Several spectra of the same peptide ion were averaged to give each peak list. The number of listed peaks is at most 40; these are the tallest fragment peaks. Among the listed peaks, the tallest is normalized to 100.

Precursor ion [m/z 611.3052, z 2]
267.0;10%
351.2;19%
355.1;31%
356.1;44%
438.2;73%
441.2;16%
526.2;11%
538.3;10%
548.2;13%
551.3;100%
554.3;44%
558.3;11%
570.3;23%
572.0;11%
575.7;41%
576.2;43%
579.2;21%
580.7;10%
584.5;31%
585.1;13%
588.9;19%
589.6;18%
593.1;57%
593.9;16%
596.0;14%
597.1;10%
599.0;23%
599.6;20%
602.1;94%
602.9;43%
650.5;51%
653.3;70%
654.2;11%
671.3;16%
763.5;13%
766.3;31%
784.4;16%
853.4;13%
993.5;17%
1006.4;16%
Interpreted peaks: y3 +GM(+15.99)K (351.2) | y4 +S (438.2) | y5 +L (551.3) | y6 +V (650.5) | y7 +L (763.5) | y9 +DD (993.5) | b6 (671.3) | b7 +L (784.4) | b4-18 (441.2) | b5-18 (554.3) | b6-18 (653.3) | b8-18 (853.4) | parent-18^2 (602.1) | b6-18 iso1 (654.2)
Interpretation: EVDDLVLSGM(+15.99)K [almost certain]
Modified residues: oxidation on M10
Formula: C51H88N12O20S
Intensity explained: 48%
Source protein: General transcription and DNA repair factor IIH subunit tfb4 (tfb4, O74366)
Species: Schizosaccharomyces pombe
Order not shown by the fragments: E1-V2, G9-K11

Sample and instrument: Sample species: Schizosaccharomyces pombe. The spectra were recorded with CID fragmentation. Fragment masses are of low resolution, good to about 0.5 m/z.